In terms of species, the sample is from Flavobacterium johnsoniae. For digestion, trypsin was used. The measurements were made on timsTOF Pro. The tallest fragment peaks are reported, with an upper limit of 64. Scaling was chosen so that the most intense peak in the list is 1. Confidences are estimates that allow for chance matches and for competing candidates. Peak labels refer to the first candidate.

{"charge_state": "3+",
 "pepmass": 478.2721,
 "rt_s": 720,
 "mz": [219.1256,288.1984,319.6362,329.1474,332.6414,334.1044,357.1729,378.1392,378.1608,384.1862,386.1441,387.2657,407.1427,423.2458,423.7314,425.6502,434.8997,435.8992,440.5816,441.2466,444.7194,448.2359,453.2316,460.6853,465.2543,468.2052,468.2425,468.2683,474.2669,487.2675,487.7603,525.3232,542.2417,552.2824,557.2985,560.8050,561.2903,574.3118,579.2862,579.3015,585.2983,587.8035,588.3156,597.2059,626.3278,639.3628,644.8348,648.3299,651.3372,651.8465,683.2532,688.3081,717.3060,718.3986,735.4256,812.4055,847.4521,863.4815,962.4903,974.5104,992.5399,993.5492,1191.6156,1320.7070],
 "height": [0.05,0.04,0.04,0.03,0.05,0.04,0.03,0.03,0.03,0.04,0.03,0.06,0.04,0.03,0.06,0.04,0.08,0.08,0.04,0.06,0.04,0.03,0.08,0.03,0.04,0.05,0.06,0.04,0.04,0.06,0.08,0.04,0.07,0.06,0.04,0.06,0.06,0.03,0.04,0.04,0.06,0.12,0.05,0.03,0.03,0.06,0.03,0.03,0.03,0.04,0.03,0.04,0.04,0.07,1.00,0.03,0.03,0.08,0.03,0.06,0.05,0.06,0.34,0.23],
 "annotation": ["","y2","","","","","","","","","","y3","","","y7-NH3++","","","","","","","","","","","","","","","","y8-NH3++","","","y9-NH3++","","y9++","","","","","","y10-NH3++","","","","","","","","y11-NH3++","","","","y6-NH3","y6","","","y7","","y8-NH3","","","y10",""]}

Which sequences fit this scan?
IKAEQQPNHVLR (99%)